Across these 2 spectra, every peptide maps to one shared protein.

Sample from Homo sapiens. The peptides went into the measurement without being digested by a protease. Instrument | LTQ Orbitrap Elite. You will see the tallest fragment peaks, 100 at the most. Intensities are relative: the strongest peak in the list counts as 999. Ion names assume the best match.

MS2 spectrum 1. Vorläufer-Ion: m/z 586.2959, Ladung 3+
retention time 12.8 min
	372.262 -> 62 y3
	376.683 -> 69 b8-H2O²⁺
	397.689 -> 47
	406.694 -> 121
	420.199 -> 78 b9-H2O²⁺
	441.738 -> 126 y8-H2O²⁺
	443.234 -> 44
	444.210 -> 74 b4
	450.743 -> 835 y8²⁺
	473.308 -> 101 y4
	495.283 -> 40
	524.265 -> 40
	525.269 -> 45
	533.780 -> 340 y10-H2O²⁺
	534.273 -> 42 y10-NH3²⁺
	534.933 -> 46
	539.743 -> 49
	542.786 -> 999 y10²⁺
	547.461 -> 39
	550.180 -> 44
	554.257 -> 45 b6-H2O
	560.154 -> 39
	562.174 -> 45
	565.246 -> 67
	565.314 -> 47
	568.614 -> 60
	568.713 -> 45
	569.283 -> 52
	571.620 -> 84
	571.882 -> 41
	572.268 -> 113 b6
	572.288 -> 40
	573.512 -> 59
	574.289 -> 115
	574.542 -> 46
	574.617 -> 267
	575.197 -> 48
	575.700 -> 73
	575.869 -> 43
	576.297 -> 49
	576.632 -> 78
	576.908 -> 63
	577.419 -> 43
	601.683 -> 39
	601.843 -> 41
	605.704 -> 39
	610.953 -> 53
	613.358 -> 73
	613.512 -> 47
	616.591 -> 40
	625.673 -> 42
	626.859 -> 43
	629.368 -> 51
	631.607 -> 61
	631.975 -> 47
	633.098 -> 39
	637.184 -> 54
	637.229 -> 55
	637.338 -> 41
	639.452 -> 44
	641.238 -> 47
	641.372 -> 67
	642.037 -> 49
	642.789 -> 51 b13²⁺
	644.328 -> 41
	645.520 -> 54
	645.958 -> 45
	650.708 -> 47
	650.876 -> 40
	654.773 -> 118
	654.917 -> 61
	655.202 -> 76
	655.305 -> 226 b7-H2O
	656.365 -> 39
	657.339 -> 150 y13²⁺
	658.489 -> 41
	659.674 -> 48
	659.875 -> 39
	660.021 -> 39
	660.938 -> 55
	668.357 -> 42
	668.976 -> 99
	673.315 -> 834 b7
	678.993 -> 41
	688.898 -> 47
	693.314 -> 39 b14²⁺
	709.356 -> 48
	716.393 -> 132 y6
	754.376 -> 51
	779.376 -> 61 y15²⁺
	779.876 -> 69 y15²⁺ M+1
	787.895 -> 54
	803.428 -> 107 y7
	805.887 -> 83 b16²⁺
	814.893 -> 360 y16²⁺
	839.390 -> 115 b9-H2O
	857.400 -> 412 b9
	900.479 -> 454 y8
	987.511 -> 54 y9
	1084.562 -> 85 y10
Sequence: KAEDGATPSPSNETPKK
Estimated probability: 0.99

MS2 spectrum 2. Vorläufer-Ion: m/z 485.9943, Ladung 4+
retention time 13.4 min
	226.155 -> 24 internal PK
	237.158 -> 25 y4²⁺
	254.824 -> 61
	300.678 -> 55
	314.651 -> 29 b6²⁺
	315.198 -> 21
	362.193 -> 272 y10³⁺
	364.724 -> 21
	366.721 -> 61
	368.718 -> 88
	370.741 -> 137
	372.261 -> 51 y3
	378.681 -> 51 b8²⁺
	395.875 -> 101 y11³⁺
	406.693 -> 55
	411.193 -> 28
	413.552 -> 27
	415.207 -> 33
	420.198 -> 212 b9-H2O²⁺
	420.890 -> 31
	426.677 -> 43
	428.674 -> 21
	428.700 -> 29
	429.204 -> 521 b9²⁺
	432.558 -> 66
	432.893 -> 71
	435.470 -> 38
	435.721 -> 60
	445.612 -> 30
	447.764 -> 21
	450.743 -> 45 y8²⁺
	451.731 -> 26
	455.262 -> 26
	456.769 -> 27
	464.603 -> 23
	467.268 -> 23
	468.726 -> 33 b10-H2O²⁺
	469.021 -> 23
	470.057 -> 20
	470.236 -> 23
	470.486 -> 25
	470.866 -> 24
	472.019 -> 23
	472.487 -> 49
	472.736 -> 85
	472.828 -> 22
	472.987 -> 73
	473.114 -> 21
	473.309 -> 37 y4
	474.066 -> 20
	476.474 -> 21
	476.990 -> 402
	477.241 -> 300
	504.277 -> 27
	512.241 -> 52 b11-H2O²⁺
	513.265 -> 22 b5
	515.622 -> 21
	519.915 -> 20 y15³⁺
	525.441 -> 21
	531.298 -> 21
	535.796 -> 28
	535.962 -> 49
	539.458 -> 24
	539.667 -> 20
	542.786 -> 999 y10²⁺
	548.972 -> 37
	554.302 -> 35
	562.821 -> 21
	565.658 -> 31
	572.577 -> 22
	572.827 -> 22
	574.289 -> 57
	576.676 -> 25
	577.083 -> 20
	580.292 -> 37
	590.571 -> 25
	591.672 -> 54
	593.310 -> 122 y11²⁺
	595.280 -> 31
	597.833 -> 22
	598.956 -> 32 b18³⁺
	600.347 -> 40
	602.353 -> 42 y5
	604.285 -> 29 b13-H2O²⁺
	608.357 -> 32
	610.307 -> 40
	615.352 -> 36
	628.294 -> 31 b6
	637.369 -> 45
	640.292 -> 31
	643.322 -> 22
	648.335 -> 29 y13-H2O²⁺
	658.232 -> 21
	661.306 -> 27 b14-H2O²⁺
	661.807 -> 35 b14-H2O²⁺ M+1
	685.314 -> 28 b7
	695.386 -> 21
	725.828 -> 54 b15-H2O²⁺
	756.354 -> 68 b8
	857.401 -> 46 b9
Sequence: SPKAEDGATPSPSNETPKK
Estimated probability: 0.99

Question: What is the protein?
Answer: Myristoylated alanine-rich C-kinase substrate (MARCKS, P29966).

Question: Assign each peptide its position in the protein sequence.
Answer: SPKAEDGATPSPSNETPKK (135-153), KAEDGATPSPSNETPKK (137-153).

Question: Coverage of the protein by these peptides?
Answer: Sequence coverage: 19/332 residues, 6%.